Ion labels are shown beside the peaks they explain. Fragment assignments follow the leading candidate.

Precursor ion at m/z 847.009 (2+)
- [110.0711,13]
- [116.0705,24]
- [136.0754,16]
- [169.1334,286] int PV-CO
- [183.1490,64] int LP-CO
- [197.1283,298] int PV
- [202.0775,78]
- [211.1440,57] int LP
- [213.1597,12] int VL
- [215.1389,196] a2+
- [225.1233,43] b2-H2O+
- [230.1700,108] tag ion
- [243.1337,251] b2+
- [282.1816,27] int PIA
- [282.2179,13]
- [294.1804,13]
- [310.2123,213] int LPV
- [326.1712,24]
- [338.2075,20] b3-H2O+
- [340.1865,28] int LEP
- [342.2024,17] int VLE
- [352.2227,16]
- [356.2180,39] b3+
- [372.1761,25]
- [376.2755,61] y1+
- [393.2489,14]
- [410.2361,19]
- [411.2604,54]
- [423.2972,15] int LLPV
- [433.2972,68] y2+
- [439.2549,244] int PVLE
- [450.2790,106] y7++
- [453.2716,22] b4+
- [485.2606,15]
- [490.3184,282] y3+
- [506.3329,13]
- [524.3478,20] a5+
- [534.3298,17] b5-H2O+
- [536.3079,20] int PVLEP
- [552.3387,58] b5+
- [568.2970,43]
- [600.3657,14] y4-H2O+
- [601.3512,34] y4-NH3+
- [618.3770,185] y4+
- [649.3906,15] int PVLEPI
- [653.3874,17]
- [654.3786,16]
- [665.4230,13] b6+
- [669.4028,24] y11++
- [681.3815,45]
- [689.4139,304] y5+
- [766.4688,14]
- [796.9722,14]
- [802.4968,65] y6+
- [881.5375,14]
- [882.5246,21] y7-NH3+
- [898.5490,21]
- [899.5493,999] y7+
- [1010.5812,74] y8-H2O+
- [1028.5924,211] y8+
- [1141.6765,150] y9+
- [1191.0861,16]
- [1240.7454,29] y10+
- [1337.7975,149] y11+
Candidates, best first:
  ELLPVLEPIAQGGK[TMT6plex] | 99%
Modified residues: a TMT 6/10/11-plex tag on K14; Formula: C75[13C]4H134N17[15N]O22; Matched intensity: 90%; Cleavages seen: 12 of 13; Residues the ladder does not order: E1-L2

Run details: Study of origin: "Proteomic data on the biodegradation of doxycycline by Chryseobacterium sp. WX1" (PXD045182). Sampled organism(s): Chryseobacterium sp. P567. Recorded for this sample: strain: WX1; material: cells; time: 24 h; medium: doxycycline degradation medium. Protease used: trypsin. Spectra were acquired by HCD fragmentation; the instrument was Orbitrap Exploris 480.